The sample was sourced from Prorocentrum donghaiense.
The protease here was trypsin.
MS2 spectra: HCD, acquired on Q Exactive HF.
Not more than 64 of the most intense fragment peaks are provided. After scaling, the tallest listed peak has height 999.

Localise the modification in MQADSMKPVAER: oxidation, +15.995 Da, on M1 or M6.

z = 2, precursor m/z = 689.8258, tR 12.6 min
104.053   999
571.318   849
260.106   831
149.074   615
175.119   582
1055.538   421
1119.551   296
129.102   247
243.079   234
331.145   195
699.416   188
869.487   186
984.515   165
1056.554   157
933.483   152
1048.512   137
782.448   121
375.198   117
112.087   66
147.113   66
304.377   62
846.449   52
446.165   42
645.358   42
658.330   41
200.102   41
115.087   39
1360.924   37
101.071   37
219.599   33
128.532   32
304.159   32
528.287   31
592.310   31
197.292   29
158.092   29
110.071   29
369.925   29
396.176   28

b2 at 260.106, b3 at 331.145 and y10 at 1119.551: consistent with M6, not with M1. The site of modification is M6; the peptide is MQADSM[Oxidation]KPVAER.

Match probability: 0.99
Peak identities:
175.119	y1 +R
304.159	y2 +E
375.198	y3 +A
571.318	y5 +PV
699.416	y6 +K
846.449	y7 +M[Oxidation]
933.483	y8 +S
1048.512	y9 +D
1119.551	y10 +A
260.106	b2 +MQ
331.145	b3 +A
446.165	b4 +D
158.092	y1-NH3
782.448	y7-CH4SO
869.487	y8-CH4SO
984.515	y9-CH4SO
243.079	b2-NH3
200.102	int. QA
101.071	Imm-Q
104.053	Imm-M
112.087	Imm-R-NH3